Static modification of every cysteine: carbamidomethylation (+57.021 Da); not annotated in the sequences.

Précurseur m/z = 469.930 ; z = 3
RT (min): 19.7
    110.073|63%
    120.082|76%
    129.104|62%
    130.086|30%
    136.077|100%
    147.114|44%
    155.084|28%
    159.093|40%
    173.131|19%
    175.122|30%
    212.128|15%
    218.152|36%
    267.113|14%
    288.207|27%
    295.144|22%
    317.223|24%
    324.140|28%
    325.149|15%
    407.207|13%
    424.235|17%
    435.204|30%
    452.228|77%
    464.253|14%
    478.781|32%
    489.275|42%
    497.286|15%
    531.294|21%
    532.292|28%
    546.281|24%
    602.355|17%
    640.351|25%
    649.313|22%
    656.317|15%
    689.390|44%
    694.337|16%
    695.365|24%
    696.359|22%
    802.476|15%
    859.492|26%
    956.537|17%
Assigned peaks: b4 at 452.228, immonium H at 110.073, y1-H2O at 129.104, y7 at 689.390, y1 at 147.114, y5 at 489.275, y2 at 218.152, y10++ at 478.781, b4-NH3 at 435.204, y1-NH3 at 130.086, internal-PG at 155.084, y9 at 859.492, y13++ at 640.351, b11++ at 546.281, y3 at 317.223, b6-NH3++ at 295.144, y10 at 956.537, y6 at 602.355, a4 at 424.235, y8 at 802.476, parent-NH3+++ at 464.253, internal-EH at 267.113
Candidate sequences:
- KGEHPGLSIGDVAK	very strong, 99%
Formula: C61H102N18O20
Bonds covered: 10 of 13
Neutral mass: 1406.768 Da
Cleavage: one end was not made by the enzyme

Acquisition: Sample species: Homo sapiens. Experimental condition: strain: HK-2; material: cells. The proteins underwent trypsin digestion. MS/MS on Q Exactive, fragmentation by HCD.